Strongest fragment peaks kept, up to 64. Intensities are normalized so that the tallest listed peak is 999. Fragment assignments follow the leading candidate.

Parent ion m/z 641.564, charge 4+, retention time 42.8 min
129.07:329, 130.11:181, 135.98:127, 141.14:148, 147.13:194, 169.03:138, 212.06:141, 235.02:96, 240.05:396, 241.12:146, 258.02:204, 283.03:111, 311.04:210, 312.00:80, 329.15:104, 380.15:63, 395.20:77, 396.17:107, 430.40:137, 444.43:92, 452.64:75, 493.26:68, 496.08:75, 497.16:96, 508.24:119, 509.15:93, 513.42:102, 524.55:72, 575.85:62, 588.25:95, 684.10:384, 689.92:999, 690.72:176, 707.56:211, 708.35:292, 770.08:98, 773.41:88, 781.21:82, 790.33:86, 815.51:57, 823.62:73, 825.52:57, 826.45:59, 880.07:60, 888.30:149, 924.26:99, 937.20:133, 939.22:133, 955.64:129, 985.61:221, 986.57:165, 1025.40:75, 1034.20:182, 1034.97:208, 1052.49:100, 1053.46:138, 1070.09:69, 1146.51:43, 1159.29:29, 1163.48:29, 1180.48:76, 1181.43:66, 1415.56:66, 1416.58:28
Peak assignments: {"129.07": "y1-H2O", "135.98": "Y immonium", "147.13": "y1", "240.05": "b2-H2O", "258.02": "b2", "311.04": "b3-H2O", "329.15": "b3", "497.16": "b5", "689.92": "y17 3+", "708.35": "y11 2+", "825.52": "y6", "880.07": "y14 2+", "937.20": "y15 2+", "939.22": "y7", "985.61": "y16 2+", "1034.20": "y17 2+", "1052.49": "y8", "1163.48": "y9-NH3", "1180.48": "y9", "1181.43": "y9 iso1"}
Ranked matches:
  EQAPAPPNNTEPHQLNDYLMRK (99%)
Intensity explained: 46%; Bond coverage: 12 of 21; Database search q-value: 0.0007; Precursor neutral mass: 2562.227 Da

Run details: Sample species: Xenopus laevis. Protein cleavage by trypsin. Fragmentation was carried out by HCD, with Orbitrap Fusion as the instrument. Fragment m/z values are accurate only to about 0.5.